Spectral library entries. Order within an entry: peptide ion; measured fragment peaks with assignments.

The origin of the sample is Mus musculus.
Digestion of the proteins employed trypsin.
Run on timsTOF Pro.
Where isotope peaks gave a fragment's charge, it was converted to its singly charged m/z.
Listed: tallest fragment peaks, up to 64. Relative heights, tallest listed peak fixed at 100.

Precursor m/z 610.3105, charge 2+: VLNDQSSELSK
    247.101 <4>
    256.131 <8>
    343.158 <4> "LND internal"
    347.228 <12> "y3"
    358.134 <4> "NDQ internal"
    375.091 <4>
    376.675 <5>
    397.193 <4>
    400.181 <4>
    416.173 <4>
    427.155 <4>
    428.140 <5>
    445.104 <6>
    454.198 <4>
    476.274 <6> "y4"
    487.218 <10>
    495.722 <4> "y9-NH3^2"
    497.162 <5>
    497.769 <6>
    530.178 <4>
    547.192 <7>
    552.271 <10>
    556.122 <4>
    558.276 <6>
    563.302 <20> "y5"
    593.300 <10>
    600.253 <6>
    614.316 <7>
    626.177 <4>
    632.321 <4> "y6-H2O"
    642.270 <8>
    643.238 <6>
    650.335 <47> "y6"
    661.235 <5>
    697.269 <4>
    739.289 <4>
    740.277 <4>
    744.351 <13> "b7"
    760.385 <4> "y7-H2O"
    761.368 <26> "y7-NH3"
    774.323 <7>
    778.395 <34> "y7"
    784.421 <5>
    788.383 <6>
    802.438 <12>
    806.377 <3>
    861.359 <5>
    875.386 <8>
    878.401 <3>
    887.404 <8>
    893.420 <56> "y8"
    904.400 <3>
    948.511 <5>
    949.482 <5>
    960.488 <9>
    965.510 <9>
    966.501 <5>
    973.430 <6>
    975.498 <6>
    990.447 <17>
    993.521 <7>
    1007.464 <100> "y9"
    1103.525 <6> "y10-NH3"
    1120.550 <14> "y10"
Reliability: almost certain, 99%

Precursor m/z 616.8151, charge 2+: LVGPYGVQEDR
    233.126 <3> "PY-CO internal"
    261.121 <2> "PY internal"
    290.146 <6> "y2"
    318.141 <4>
    375.164 <5> "GPYG internal"
    384.151 <1>
    389.216 <3>
    399.198 <2>
    401.177 <1> "y3-H2O"
    417.210 <2> "VGPY internal"
    419.185 <6> "y3"
    427.197 <1>
    429.207 <1>
    446.238 <6>
    469.203 <2>
    474.235 <3>
    484.218 <2>
    486.200 <2>
    488.233 <1>
    512.205 <2>
    529.224 <8>
    547.245 <25> "y4"
    557.272 <1>
    558.213 <1>
    559.325 <1>
    602.290 <2>
    629.284 <1> "y5-NH3"
    646.315 <22> "y5"
    661.318 <1>
    669.297 <1>
    674.313 <1> "PYGVQE internal"
    686.312 <4> "y6-NH3"
    703.336 <85> "y6"
    728.345 <1>
    746.400 <3>
    849.371 <3> "y7-NH3"
    866.399 <59> "y7"
    874.456 <1>
    876.382 <2>
    947.431 <1>
    963.451 <55> "y8"
    985.438 <2>
    1002.453 <4> "y9-H2O"
    1003.452 <7> "y9-NH3"
    1020.473 <100> "y9"
    1087.505 <1>
    1119.538 <12> "y10"
    1129.523 <10>
    1234.640 <1>
Reliability: almost certain, 99%